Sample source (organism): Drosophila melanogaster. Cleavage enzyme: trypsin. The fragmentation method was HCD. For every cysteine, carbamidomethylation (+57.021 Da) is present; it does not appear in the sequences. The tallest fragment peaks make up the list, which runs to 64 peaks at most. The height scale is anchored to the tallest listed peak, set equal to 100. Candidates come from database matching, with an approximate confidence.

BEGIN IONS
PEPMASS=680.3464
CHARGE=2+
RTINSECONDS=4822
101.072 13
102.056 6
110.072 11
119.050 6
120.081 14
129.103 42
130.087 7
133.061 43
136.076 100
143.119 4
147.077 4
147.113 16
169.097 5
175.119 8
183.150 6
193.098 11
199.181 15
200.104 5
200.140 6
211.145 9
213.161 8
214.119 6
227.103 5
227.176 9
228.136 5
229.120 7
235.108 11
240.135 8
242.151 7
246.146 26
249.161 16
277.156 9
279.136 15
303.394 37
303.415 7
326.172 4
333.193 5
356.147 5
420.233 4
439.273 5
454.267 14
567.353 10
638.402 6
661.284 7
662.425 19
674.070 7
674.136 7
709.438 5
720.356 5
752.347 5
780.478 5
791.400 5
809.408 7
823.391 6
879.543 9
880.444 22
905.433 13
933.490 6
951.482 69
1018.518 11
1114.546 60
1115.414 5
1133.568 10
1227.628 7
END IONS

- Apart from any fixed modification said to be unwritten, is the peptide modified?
  No.

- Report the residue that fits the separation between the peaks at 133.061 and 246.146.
  The match is leucine or isoleucine (L/I): gap 113.085, residue mass 113.084.

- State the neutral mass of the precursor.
  By the relation M = (m/z − 1.00728) × 2, M is 1358.678 Da.

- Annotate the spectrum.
  133.06 y1 +N, 246.15 y2 +I, 454.27 b4, 809.41 b7 +PEE, 880.44 b8 +A, 951.48 b9 +A, 1114.55 b10 +Y, 1227.63 b11 +I, 228.14 y2-H2O, 229.12 y2-NH3, 791.40 b7-H2O, 183.15 int PI-CO, 211.15 int PI, 227.10 int PE, 235.11 int AY, 249.16 int YI-CO, 277.16 int YI, 326.17 int PID, 356.15 int PEE, 661.28 int PEEAAY, 102.06 imm E, 136.08 imm Y

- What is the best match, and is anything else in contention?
  * KPIDPEEAAYIN (confidence 99%)